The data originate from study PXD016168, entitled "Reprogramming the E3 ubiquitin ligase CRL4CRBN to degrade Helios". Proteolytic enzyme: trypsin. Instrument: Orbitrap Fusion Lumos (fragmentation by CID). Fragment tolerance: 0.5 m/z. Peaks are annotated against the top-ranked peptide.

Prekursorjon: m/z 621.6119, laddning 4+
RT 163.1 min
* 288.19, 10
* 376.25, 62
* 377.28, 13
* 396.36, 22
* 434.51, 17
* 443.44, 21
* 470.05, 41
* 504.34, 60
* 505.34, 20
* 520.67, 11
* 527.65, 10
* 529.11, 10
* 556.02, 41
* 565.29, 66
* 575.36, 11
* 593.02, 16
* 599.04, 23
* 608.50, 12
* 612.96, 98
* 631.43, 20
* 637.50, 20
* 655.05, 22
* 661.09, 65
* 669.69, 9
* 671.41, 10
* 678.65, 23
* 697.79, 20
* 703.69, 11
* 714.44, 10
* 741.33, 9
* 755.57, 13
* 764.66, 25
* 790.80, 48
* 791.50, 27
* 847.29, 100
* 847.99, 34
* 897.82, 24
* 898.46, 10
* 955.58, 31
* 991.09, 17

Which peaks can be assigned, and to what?
- y1, 376.25
- y2, 504.34
- y3, 575.36
- y3 2+, 288.19
- y5, 791.50
- y5 2+, 396.36
- y10 2+, 678.65
- y12 2+, 764.66
- b5, 671.41
- b10 2+, 565.29
- b13 2+, 741.33
- b14 2+, 790.80
- b15 2+, 847.29
- b16 2+, 897.82
- y12-H2O 2+, 755.57
- b10-H2O 2+, 556.02
- y1 isotope, 377.28
- y2 isotope, 505.34

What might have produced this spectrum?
{"(+229.16)-ASLIGLTATATNHVLTDAQK(+229.16)": "99%"}

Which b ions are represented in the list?
b5, b10, b13, b14, b15 and b16.